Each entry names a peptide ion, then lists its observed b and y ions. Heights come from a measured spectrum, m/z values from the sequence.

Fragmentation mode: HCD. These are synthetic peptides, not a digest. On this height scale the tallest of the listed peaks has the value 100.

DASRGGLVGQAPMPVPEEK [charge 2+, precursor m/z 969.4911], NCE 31
(147.113,3) y1;
(276.155,17) y2;
(405.198,1) y3;
(430.204,3) b4;
(471.244,1) b10++;
(487.226,1) b5;
(502.251,100) y4;
(506.762,6) b11++;
(555.289,4) b12++;
(601.319,1) y5;
(620.809,1) b13++;
(657.331,4) b7;
(669.335,1) b14++;
(698.372,21) y6;
(756.400,7) b8;
(813.421,2) b9;
(829.412,1) y7;
(876.459,1) y17++;
(896.438,1) b18++;
(911.978,9) y18++;
(926.465,11) y8;
(941.480,8) b10;
(997.502,3) y9;
(1012.517,20) b11;
(1109.570,1) b12;
(1182.582,4) y11;
(1240.610,23) b13;
(1281.651,1) y12;
(1436.731,39) b15;
(1662.827,1) b17

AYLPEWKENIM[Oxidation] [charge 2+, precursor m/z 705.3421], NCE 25
(166.053,9) y1;
(235.108,49) b2;
(279.137,3) y2;
(348.192,14) b3;
(393.180,1) y3;
(445.245,1) b4;
(522.223,1) y4;
(531.750,100) y8++;
(566.277,1) b9++;
(574.287,1) b5;
(588.292,27) y9++;
(650.318,4) y5;
(760.366,1) b6;
(836.397,10) y6;
(965.440,5) y7;
(1017.504,1) b8;
(1062.492,70) y8;
(1131.547,3) b9;
(1175.577,3) y9;
(1244.631,3) b10

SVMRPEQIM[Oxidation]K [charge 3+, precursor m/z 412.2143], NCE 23
(147.113,2) y1;
(187.108,8) b2;
(237.628,1) b4++;
(294.148,1) y2;
(381.197,1) y6++;
(407.232,1) y3;
(414.705,1) b7++;
(459.247,4) y7++;
(474.249,1) b4;
(524.768,100) y8++;
(535.291,1) y4;
(574.302,6) y9++;
(700.345,1) b6;
(761.386,2) y6;
(828.403,1) b7

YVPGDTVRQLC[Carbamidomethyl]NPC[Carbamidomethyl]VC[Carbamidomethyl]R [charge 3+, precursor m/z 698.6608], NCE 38
(175.119,100) y1;
(594.249,23) y4;
(681.813,12) y10++;
(691.301,55) y5;
(781.871,37) y12++;
(839.385,17) y13++;
(867.895,41) y14++;
(916.422,60) y15++;
(965.375,12) y7;
(1078.459,15) y8;
(1206.518,14) y9

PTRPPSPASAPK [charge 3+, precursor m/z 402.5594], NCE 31
(147.113,14) y1;
(199.108,4) b2;
(226.634,11) b4++;
(244.166,71) y2;
(275.161,4) b5++;
(285.666,29) y6++;
(315.203,6) y3;
(318.677,27) b6++;
(355.209,12) b3;
(367.203,7) b7++;
(402.235,26) y4;
(402.722,18) b8++;
(426.235,2) y9++;
(446.238,28) b9++;
(452.262,4) b4;
(473.272,17) y5;
(481.756,14) b10++;
(504.285,15) y10++;
(554.809,100) y11++;
(570.325,33) y6;
(636.346,29) b6;
(657.357,6) y7;
(804.436,4) b8;
(851.462,12) y9;
(891.468,4) b9;
(962.505,3) b10

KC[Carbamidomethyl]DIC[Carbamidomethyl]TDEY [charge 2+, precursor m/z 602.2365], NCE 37
(182.081,100) y1;
(289.133,14) b2;
(404.160,32) b3;
(517.244,42) b4;
(677.275,14) b5;
(778.322,7) b6;
(893.349,36) b7;
(1022.392,5) b8

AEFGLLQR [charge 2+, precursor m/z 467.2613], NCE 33
(175.119,14) y1;
(201.087,46) b2;
(265.176,2) y4++;
(293.687,1) y5++;
(303.178,14) y2;
(348.155,1) b3;
(367.221,5) y6++;
(405.177,2) b4;
(416.262,38) y3;
(518.261,1) b5;
(529.346,19) y4;
(586.367,87) y5;
(733.436,100) y6;
(862.478,3) y7

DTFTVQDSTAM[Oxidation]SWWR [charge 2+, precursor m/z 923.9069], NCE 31
(175.119,28) y1;
(217.082,47) b2;
(361.198,43) y2;
(364.150,23) b3;
(465.198,49) b4;
(547.278,27) y3;
(564.266,7) b5;
(578.248,2) y9++;
(634.310,41) y4;
(642.277,9) y10++;
(692.325,2) b6;
(781.345,24) y5;
(807.352,2) b7;
(852.382,27) y6;
(953.430,21) y7;
(1040.462,48) y8;
(1155.489,69) y9;
(1283.547,100) y10;
(1382.616,26) y11;
(1483.663,12) y12

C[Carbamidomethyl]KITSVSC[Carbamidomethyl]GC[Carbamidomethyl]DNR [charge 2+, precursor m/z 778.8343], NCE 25
(289.133,61) b2;
(289.162,32) y2;
(402.217,89) b3;
(503.265,30) b4;
(590.297,17) b5;
(689.365,28) b6;
(698.819,10) y12++;
(781.272,12) y6;
(868.304,62) y7;
(967.372,16) y8;
(1054.404,45) y9;
(1155.452,100) y10;
(1268.507,76) b11;
(1268.536,76) y11;
(1382.550,11) b12

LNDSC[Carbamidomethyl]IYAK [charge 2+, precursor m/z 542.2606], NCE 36
(147.113,41) y1;
(218.150,52) y2;
(228.134,33) b2;
(343.161,6) b3;
(381.213,100) y3;
(494.297,25) y4;
(590.224,10) b5;
(654.328,33) y5;
(741.360,50) y6;
(856.387,60) y7;
(866.371,6) b7;
(970.430,60) y8

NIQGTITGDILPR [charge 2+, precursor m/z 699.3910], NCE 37
(175.119,13) y1;
(228.134,40) b2;
(272.172,52) y2;
(356.193,17) b3;
(385.256,20) y3;
(413.214,4) b4;
(498.340,100) y4;
(514.262,2) b5;
(613.367,11) y5;
(670.388,52) y6;
(771.436,94) y7;
(884.520,39) y8;
(985.568,26) y9;
(1042.589,95) y10;
(1126.610,1) b11;
(1170.648,48) y11

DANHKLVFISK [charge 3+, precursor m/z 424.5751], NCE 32
(147.113,33) y1;
(174.118,1) y3++;
(187.071,16) b2;
(234.145,100) y2;
(247.652,4) y4++;
(283.638,1) b5++;
(297.186,1) y5++;
(301.114,1) b3;
(340.180,10) b6++;
(347.229,32) y3;
(389.714,5) b7++;
(417.776,2) y7++;
(438.173,12) b4;
(463.248,4) b8++;
(486.305,11) y8++;
(494.297,47) y4;
(519.790,1) b9++;
(543.327,7) y9++;
(566.268,18) b5;
(578.846,3) y10++;
(593.366,16) y5;
(679.352,14) b6;
(706.450,9) y6;
(778.421,4) b7;
(834.545,6) y7;
(925.489,3) b8;
(971.604,1) y8

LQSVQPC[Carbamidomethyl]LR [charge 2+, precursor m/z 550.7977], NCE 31
(175.119,31) y1;
(242.150,51) b2;
(288.203,5) y2;
(329.182,14) b3;
(494.256,11) y8++;
(545.286,62) y4;
(673.345,33) y5;
(772.413,19) y6;
(859.445,100) y7

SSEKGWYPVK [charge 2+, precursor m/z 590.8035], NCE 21
(147.113,69) y1;
(175.071,10) b2;
(246.181,10) y2;
(304.114,14) b3;
(343.234,92) y3;
(419.690,5) b7++;
(432.209,17) b4;
(439.250,23) y7++;
(468.217,36) b8++;
(489.230,9) b5;
(503.771,53) y8++;
(506.297,32) y4;
(517.751,6) b9++;
(547.287,28) y9++;
(675.310,20) b6;
(692.377,12) y5;
(749.398,100) y6;
(838.373,75) b7;
(877.493,27) y7;
(935.426,7) b8;
(1006.536,15) y8;
(1034.494,56) b9